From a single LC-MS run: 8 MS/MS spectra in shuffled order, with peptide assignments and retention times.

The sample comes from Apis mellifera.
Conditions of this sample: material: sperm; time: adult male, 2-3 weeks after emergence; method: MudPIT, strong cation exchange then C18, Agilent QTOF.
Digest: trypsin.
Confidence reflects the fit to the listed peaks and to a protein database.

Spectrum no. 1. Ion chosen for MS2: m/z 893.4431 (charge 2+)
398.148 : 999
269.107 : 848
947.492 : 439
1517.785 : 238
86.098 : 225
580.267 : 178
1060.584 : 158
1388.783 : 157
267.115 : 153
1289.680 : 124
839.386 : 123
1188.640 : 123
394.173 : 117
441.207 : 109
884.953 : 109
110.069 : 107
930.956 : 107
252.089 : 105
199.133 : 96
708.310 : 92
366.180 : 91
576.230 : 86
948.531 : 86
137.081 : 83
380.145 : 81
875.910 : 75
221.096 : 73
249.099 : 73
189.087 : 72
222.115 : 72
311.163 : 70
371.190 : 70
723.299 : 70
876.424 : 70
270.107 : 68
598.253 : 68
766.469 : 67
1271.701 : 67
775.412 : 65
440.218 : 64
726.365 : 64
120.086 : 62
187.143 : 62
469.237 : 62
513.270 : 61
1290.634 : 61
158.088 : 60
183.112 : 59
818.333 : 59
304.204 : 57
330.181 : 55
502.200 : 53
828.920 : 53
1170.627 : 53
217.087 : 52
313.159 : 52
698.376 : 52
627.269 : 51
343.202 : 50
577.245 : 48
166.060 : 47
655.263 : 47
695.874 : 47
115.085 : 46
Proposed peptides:
1. MHEVTQLTAMLEQVR [fairly high, 90%]
Fragment matches:
  775.412 y(6)
  947.492 y(8)
  1060.584 y(9)
  1188.640 y(10)
  1289.680 y(11)
  1388.783 y(12)
  1517.785 y(13)
  269.107 b(2)
  398.148 b(3)
  598.253 b(5)
  839.386 b(7)
  158.088 y(1)-17
  513.270 y(4)-18
  1170.627 y(10)-18
  1271.701 y(11)-18
  380.145 b(3)-18
  580.267 b(5)-18
  708.310 b(6)-18
  884.953 prec-17^2+
  343.202 internal TQL
  366.180 internal HEV
  371.190 internal LEQ
  86.098 Imm-L/I
  110.069 Imm-H
  270.107 b(2) isotope
RT (min): 23.1

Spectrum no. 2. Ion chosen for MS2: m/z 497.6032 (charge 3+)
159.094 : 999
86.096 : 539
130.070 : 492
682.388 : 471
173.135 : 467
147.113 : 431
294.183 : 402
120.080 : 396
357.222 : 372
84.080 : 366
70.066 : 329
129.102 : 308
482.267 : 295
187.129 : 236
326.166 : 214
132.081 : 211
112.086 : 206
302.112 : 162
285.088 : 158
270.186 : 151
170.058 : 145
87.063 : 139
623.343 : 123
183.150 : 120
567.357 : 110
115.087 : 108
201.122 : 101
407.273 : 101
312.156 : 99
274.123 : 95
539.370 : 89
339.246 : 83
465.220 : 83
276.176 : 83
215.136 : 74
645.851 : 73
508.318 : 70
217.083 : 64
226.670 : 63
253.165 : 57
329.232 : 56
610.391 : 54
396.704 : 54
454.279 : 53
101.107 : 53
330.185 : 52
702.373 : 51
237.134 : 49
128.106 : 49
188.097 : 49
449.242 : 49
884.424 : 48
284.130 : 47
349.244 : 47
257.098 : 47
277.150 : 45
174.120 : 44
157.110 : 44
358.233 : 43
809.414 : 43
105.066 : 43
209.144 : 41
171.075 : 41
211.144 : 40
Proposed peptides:
1. SLRPLDWDTLFK [high, 99%]
Fragment matches:
  147.113 y(1)
  294.183 y(2)
  407.273 y(3)
  508.318 y(4)
  623.343 y(5)
  809.414 y(6)
  645.851 y(10)^2+
  702.373 y(11)^2+
  201.122 b(2)
  357.222 b(3)
  454.279 b(4)
  567.357 b(5)
  682.388 b(6)
  129.102 y(1)-18
  276.176 y(2)-18
  277.150 y(2)-17
  396.704 y(6)-17^2+
  173.135 a(2)
  329.232 a(3)
  539.370 a(5)
  183.150 internal PL-28
  211.144 internal PL
  215.136 internal TL
  217.083 internal DT
  274.123 internal DW-28
  302.112 internal DW
  326.166 internal PLD
  482.267 internal RPLD
  70.066 Imm-P
  84.080 Imm-K-17
  86.096 Imm-L/I
  101.107 Imm-K
  112.086 Imm-R-17
  120.080 Imm-F
  159.094 Imm-W
RT (min): 29.2

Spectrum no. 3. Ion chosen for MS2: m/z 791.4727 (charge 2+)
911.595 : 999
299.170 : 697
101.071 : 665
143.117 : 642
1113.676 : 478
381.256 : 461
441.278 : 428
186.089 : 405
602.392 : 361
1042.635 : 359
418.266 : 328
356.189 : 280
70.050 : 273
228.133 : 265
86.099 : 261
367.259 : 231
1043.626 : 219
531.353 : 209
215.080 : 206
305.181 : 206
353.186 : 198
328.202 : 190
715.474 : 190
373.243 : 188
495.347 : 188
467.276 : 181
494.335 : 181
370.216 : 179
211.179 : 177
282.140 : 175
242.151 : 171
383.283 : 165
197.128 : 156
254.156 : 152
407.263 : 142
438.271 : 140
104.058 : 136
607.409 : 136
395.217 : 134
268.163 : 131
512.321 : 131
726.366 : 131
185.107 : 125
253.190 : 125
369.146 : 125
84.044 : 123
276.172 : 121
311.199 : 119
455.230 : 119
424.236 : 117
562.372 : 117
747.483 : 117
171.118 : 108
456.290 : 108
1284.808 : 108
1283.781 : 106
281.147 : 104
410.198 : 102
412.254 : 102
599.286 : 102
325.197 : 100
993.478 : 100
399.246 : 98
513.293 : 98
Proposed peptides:
1. GIQGLAMPVIALISAK [high, 99%]
Fragment matches:
  305.181 y(3)
  418.266 y(4)
  531.353 y(5)
  602.392 y(6)
  715.474 y(7)
  911.595 y(9)
  1042.635 y(10)
  1113.676 y(11)
  1283.781 y(13)
  299.170 b(3)
  356.189 b(4)
  282.140 b(3)-17
  143.117 a(2)
  328.202 a(4)
  186.089 internal QG
  197.128 internal PV
  242.151 internal IQ
  381.256 internal PVIA
  412.254 internal IQGL
  494.335 internal PVIAL
  84.044 Imm-Q-17
  86.099 Imm-L/I
  101.071 Imm-Q
  1043.626 y(10) isotope
RT (min): 34.3

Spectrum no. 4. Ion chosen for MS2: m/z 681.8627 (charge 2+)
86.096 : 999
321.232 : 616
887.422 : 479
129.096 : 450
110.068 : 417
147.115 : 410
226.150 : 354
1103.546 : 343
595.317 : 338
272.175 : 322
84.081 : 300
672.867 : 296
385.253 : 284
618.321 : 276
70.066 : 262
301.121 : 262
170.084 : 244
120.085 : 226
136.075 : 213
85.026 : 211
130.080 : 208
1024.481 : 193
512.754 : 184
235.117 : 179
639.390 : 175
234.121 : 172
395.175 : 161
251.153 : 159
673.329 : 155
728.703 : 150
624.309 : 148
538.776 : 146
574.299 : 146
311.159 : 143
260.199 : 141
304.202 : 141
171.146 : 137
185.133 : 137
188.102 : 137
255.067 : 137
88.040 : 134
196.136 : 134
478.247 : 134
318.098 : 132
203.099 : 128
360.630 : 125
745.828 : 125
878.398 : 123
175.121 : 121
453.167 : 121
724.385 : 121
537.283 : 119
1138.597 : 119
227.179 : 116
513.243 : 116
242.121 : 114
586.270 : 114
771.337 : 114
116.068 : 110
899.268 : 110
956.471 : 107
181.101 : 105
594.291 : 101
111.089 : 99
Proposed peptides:
1. KPLHYEMGFLK [high, 99%]
Fragment matches:
  147.115 y(1)
  260.199 y(2)
  595.317 y(5)
  724.385 y(6)
  887.422 y(7)
  1024.481 y(8)
  512.754 y(8)^2+
  226.150 b(2)
  639.390 b(5)
  956.471 b(8)
  1103.546 b(9)
  321.232 b(3)-18
  672.867 prec-18^2+
  673.329 prec-17^2+
  70.066 Imm-P
  84.081 Imm-K-17
  86.096 Imm-L/I
  136.075 Imm-Y
RT (min): 13.7

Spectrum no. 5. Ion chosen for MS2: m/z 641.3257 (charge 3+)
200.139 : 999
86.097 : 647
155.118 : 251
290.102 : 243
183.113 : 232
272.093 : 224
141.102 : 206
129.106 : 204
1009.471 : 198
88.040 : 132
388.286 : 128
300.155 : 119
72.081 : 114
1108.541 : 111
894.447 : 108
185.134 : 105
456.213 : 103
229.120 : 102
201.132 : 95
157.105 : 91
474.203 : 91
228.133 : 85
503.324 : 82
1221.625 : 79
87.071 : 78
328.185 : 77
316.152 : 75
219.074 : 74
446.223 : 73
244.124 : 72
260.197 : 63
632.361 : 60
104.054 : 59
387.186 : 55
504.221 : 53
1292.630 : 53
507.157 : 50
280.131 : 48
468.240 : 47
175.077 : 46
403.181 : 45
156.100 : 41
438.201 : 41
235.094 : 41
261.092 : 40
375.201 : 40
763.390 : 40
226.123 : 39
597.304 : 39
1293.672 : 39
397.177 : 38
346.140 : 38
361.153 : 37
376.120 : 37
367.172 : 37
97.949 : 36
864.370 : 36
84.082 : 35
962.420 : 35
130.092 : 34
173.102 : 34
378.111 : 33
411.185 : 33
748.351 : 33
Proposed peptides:
1. NISSDLALVDMMEDKLK [high, 99%]
Fragment matches:
  260.197 y(2)
  388.286 y(3)
  503.324 y(4)
  632.361 y(5)
  763.390 y(6)
  894.447 y(7)
  1009.471 y(8)
  1108.541 y(9)
  1221.625 y(10)
  1292.630 y(11)
  228.133 b(2)
  200.139 a(2)
  229.120 internal DL
  244.124 internal DK
  261.092 internal ME
  290.102 internal SSD
  300.155 internal DLA
  316.152 internal SDL
  328.185 internal LVD
  346.140 internal VDM
  376.120 internal MED
  378.111 internal DMM
  387.186 internal SDLA
  403.181 internal ISSD
  507.157 internal DMME
  72.081 Imm-V
  84.082 Imm-K-17
  86.097 Imm-L/I
  88.040 Imm-D
  104.054 Imm-M
RT (min): 29.0

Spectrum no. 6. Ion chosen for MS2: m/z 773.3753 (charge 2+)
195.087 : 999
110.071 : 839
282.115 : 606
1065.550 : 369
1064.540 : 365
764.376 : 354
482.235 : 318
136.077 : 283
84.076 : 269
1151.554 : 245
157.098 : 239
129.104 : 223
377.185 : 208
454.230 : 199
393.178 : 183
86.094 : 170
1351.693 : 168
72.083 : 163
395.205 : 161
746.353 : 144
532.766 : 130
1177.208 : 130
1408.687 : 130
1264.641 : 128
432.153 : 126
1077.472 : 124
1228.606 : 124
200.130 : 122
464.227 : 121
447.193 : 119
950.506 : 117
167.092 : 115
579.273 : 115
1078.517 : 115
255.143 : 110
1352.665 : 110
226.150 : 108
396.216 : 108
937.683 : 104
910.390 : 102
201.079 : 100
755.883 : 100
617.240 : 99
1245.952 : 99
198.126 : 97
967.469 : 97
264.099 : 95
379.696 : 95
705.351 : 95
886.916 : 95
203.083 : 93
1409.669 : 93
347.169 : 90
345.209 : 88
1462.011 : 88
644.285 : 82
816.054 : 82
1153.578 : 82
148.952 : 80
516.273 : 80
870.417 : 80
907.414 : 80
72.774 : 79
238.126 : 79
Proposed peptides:
1. HGSISPPKYWSMR [fairly high, 90%]
Fragment matches:
  393.178 y(3)
  870.417 y(6)
  1064.540 y(8)
  532.766 y(8)^2+
  1151.554 y(9)
  1264.641 y(10)
  1351.693 y(11)
  1408.687 y(12)
  195.087 b(2)
  282.115 b(3)
  395.205 b(4)
  482.235 b(5)
  579.273 b(6)
  967.469 b(9)
  1153.578 b(10)
  264.099 b(3)-18
  377.185 b(4)-18
  464.227 b(5)-18
  950.506 b(9)-17
  167.092 a(2)
  454.230 a(5)
  764.376 prec-18^2+
  226.150 internal PK
  86.094 Imm-L/I
  110.071 Imm-H
  136.077 Imm-Y
  1065.550 y(8) isotope
  1409.669 y(12) isotope
RT (min): 12.4

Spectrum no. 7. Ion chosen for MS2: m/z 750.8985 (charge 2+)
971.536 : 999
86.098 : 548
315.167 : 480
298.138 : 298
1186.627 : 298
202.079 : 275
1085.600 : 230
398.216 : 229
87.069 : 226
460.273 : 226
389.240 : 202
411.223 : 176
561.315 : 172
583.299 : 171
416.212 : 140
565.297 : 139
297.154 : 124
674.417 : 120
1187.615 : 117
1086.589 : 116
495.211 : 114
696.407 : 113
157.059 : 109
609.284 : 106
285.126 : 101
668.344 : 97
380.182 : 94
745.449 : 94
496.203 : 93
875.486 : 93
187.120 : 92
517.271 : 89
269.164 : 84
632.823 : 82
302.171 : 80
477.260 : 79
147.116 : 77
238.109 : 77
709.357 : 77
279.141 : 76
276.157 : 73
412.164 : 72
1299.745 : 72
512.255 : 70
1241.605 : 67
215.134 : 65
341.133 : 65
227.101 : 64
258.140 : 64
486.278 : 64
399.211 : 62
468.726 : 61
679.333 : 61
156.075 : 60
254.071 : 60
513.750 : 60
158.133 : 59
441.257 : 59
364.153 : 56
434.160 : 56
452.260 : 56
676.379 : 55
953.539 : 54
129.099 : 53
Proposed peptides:
1. NSLTNPEAITAIEK [high, 99%]
Fragment matches:
  147.116 y(1)
  276.157 y(2)
  389.240 y(3)
  460.273 y(4)
  561.315 y(5)
  674.417 y(6)
  745.449 y(7)
  971.536 y(9)
  486.278 y(9)^2+
  1085.600 y(10)
  1186.627 y(11)
  1299.745 y(12)
  202.079 b(2)
  315.167 b(3)
  416.212 b(4)
  129.099 y(1)-18
  258.140 y(2)-18
  953.539 y(9)-18
  477.260 y(9)-18^2+
  297.154 b(3)-18
  298.138 b(3)-17
  398.216 b(4)-18
  512.255 b(5)-18
  609.284 b(6)-18
  227.101 internal PE
  302.171 internal SLT
  411.223 internal PEAI
  86.098 Imm-L/I
  1086.589 y(10) isotope
  1187.615 y(11) isotope
RT (min): 17.1

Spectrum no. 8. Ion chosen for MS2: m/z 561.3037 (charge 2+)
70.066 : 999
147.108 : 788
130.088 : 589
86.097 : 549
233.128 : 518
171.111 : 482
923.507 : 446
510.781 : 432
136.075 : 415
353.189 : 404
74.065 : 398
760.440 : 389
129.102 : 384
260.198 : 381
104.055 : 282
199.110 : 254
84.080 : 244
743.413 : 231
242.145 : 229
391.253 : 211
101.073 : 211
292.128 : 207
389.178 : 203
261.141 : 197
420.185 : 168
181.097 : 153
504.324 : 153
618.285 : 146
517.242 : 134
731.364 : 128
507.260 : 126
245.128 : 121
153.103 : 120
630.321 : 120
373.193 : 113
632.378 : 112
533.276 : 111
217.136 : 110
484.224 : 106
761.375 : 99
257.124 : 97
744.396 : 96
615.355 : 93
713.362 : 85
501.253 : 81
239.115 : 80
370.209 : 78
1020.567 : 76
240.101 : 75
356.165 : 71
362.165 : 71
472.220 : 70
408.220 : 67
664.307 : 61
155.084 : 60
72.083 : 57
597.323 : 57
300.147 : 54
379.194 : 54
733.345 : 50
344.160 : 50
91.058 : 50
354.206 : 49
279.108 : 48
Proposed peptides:
1. TPYQQLMIK [high, 99%]
Fragment matches:
  147.108 y(1)
  260.198 y(2)
  504.324 y(4)
  632.378 y(5)
  760.440 y(6)
  923.507 y(7)
  1020.567 y(8)
  510.781 y(8)^2+
  199.110 b(2)
  362.165 b(3)
  618.285 b(5)
  731.364 b(6)
  129.102 y(1)-18
  130.088 y(1)-17
  615.355 y(5)-17
  743.413 y(6)-17
  181.097 b(2)-18
  344.160 b(3)-18
  472.220 b(4)-18
  713.362 b(6)-18
  171.111 a(2)
  217.136 internal LM-28
  242.145 internal QL
  245.128 internal LM
  257.124 internal QQ
  292.128 internal YQ
  370.209 internal QQL
  373.193 internal QLM
  389.178 internal PYQ
  420.185 internal YQQ
  501.253 internal QQLM
  517.242 internal PYQQ
  533.276 internal YQQL
  630.321 internal PYQQL
  761.375 internal PYQQLM
  70.066 Imm-P
  84.080 Imm-K-17
  86.097 Imm-L/I
  101.073 Imm-Q
  104.055 Imm-M
  136.075 Imm-Y
RT (min): 15.5